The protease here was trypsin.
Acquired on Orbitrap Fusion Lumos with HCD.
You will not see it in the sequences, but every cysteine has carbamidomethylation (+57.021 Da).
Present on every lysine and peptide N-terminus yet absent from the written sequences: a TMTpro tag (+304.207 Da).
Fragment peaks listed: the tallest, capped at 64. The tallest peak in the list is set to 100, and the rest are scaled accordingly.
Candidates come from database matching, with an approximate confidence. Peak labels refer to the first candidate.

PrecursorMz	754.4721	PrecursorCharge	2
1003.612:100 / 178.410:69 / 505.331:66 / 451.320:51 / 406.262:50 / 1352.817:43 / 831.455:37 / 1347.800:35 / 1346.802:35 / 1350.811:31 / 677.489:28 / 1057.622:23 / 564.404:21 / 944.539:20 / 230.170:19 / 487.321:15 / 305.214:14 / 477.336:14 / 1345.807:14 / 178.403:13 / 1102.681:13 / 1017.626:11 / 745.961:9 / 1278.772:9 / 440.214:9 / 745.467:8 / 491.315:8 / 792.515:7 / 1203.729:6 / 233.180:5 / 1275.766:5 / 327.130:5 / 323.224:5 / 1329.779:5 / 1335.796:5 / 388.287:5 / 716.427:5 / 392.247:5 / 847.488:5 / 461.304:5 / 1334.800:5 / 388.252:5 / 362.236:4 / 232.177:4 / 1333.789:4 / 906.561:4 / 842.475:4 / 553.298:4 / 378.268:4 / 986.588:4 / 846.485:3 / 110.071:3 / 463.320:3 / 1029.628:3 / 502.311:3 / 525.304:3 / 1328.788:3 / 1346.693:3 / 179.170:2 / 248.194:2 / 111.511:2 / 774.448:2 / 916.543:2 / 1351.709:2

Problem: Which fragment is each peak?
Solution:
- y1 +K, 451.320
- y2 +L, 564.404
- y3 +L, 677.489
- y4 +D, 792.515
- y5 +N, 906.561
- y6 +P, 1003.612
- y6++, 502.311
- y7 +V, 1102.681
- b1 +T, 406.262
- b2 +V, 505.331
- b4 +PN, 716.427
- b5 +D, 831.455
- b6 +L, 944.539
- b7 +L, 1057.622
- y4-NH3++, 388.252
- y6-NH3, 986.588
- b2-H2O, 487.321
- a1, 378.268
- a2, 477.336
- a6, 916.543
- a7, 1029.628
- precursor-H2O++, 745.467
- precursor-NH3++, 745.961
- internal-PND, 327.130
- internal-PNDL, 440.214
- internal-PNDLL, 553.298
- tag ion, 305.214

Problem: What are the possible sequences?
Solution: TVPNDLLK
Match confidence: 99%

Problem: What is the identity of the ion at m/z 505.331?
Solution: For m/z 505.331, the assignment is b2: the first 2 residues (TV), charge 1+.

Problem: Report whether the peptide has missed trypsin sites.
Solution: Count: 0.

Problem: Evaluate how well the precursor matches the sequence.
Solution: Referenced to the computed m/z of 754.4706, the error is +2.0 ppm.